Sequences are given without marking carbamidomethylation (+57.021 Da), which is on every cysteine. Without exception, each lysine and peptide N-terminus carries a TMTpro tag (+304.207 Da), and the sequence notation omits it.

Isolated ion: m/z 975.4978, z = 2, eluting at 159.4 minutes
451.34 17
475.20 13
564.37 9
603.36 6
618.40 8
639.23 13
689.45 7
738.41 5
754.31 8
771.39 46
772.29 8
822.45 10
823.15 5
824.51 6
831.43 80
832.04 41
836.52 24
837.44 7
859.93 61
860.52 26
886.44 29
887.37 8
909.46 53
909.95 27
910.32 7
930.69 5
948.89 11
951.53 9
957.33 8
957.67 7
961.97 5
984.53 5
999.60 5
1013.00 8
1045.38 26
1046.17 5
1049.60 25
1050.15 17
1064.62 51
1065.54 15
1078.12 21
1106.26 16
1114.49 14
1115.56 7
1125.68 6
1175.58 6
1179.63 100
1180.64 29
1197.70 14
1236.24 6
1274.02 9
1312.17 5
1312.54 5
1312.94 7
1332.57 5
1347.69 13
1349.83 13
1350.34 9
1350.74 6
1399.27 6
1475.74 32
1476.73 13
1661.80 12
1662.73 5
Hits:
1. ALEAFDLDPAQWGVN	99%
Calculated monoisotopic mass: 1948.9855 Da
Precursor error: -2.3 ppm
Backbone bonds with an ion: 9 of 14
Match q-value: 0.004
Protein match: Serine hydroxymethyltransferase, mitochondrial (SHMT2, P34897)
Position in protein: 123-137
Protein's organism: Homo sapiens
Cleavage: one end was not made by the enzyme
Order not fixed by the main ion series: A1-E3, P9-A10, G13-N15
Marked peaks: y4 (475.20), y5 (603.36), y7 (771.39), y8 (886.44), y9 (999.60), y10 (1114.49), y12 (1332.57), b3 (618.40), b4 (689.45), b5 (836.52), b6 (951.53), b7 (1064.62), b8 (1179.63), b10 (1347.69), b11 (1475.74), b12 (1661.80), y7-NH3 (754.31), y7 isotope (772.29), b5 isotope (837.44), y8 isotope (887.37), b7 isotope (1065.54), y10 isotope (1115.56), b8 isotope (1180.64), b11 isotope (1476.73), b12 isotope (1662.73)

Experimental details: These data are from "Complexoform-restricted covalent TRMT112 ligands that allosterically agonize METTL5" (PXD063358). The biological material was derived from Homo sapiens. Ramos cells treated with competitors (50 µM, 3 h) then alkyne probes (10 µM, 1 h); lysate click-conjugated to biotin-azide, streptavidin-enriched, on-bead trypsin digest, TMT labelled, fractionated; C18 nanoLC, Orbitrap MS3-based TMT quantification. The sample: strain: Ramos; material: cells; extract: streptavidin enrichment of probe-labelled proteins (protein-directed ABPP); method: TMT multiplex, MS3, Orbitrap; multiplexed conditions: DMSO or competitors FWG-1A, FWG-1B, FWG-2A, FWG-2B (50 µM, 3 h) followed by alkyne probes FWG-3A, FWG-3B, FWG-4A, FWG-4B (10 µM, 1 h); fraction: 07. Protein digestion was performed with trypsin. The technique used to fragment the peptides was CID. The fragment scans are low resolution (about ±0.5 m/z).